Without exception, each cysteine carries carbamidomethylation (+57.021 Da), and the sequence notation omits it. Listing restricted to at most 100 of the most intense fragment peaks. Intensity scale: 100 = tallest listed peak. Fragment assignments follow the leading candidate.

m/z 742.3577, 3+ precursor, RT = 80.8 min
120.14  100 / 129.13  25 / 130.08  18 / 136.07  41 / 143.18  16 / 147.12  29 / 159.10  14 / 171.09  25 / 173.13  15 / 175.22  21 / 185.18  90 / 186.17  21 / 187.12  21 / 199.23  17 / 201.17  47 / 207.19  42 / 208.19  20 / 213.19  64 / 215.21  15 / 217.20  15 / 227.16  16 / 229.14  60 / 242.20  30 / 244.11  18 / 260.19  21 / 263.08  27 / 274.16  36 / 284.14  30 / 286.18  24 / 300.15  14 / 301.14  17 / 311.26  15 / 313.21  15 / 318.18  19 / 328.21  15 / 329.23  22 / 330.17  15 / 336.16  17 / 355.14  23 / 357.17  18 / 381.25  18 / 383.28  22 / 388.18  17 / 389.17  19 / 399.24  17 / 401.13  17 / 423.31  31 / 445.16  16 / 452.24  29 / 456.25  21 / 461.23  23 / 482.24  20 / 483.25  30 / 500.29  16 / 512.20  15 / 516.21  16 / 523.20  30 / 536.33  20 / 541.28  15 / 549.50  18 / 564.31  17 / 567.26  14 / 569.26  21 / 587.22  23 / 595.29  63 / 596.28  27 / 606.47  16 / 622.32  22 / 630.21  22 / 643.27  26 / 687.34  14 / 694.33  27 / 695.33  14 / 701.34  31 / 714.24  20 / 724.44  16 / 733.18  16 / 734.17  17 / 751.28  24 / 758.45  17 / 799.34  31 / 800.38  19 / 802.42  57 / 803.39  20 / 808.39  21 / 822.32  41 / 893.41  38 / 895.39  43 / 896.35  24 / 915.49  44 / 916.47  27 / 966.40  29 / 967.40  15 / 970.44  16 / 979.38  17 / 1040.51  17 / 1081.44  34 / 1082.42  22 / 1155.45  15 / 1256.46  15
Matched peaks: 147.12 (y1 +K) | 260.19 (y2 +L) | 423.31 (y3 +Y) | 595.29 (y5 +GD) | 694.33 (y6 +V) | 808.39 (y7 +N) | 895.39 (y8 +S) | 966.40 (y9 +A) | 1081.44 (y10 +D) | 213.19 (b2 +IV) | 284.14 (b3 +A) | 399.24 (b4 +D) | 456.25 (b5 +G) | 569.26 (b6 +I) | 799.34 (b8 +DD) | 630.21 (b12^2+) | 185.18 (a2) | 541.28 (y10^2+ or a6) | 120.14 (imm F) | 136.07 (imm Y) | 596.28 (y5 isotope) | 695.33 (y6 isotope) | 800.38 (b8 isotope) | 967.40 (y9 isotope) | 1082.42 (y10 isotope)
Best hit: IVADGIDDPTFDASNVGDYLK
Chance of being right: 99%
Mods: none
Chemical formula: C98H149N23O36
Monoisotopic mass: 2224.0536 Da
Error: -1.0 ppm
Explained intensity: 34%
Cleavages seen: 15 of 20
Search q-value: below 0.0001
Residues the ladder does not order: I1-V2, P9-F11, G17-D18

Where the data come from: The origin of the sample is Salmonella phage SPN3US. Conditions of this sample: material: cells; medium: M9CA medium with glucose. Digested with trypsin. The data come from Orbitrap Fusion Lumos. Expect fragment mass errors of up to 0.5 m/z.